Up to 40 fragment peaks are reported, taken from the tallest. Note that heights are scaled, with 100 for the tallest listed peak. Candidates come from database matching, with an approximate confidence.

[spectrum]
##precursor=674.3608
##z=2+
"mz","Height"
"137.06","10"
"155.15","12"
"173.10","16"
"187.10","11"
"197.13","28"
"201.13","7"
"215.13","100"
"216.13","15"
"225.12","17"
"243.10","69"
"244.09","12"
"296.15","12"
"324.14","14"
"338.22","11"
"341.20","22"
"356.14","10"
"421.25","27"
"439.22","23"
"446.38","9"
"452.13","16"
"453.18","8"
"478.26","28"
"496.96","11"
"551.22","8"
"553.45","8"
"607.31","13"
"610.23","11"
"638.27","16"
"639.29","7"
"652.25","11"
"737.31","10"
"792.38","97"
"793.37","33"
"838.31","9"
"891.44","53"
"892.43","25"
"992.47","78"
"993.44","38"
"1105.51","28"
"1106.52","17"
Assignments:
ion	m/z
y(1)-H2O	137.06
y(1)	155.15
a(2)	215.13
b(2)-H2O	225.12
b(2)	243.10
y(2)-NH3	324.14
b(3)-H2O	338.22
y(2)	341.20
b(3)	356.14
b(4)-H2O	439.22
y(7)^2	446.38
y(3)	478.26
y(8)^2	496.96
y(9)^2	553.45
y(4)	607.31
y(6)	792.38
y(6) 13C	793.37
y(7)	891.44
y(7) 13C	892.43
y(8)	992.47
y(8) 13C	993.44
y(9)	1105.51
y(9) 13C	1106.52
Proposed peptide: ELLTVGQEHWK[+8.0142] - 0.99
Chemical formula: C55[13C]6H94N14[15N]2O18
Monoisotopic mass: 1346.7074 Da
Backbone bonds with an ion: 8 of 10
Protein match: Sorting nexin-9 (SNX9, Q9Y5X1)
Residues whose order the peaks leave open: E1-L2, G6-Q7

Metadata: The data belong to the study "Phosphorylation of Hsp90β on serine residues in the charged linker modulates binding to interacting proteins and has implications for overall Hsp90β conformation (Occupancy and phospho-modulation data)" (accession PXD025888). Organism of origin: Homo sapiens. The mass spectrometer used for acquisition was Orbitrap Fusion. Expect fragment mass errors of up to 0.5 m/z.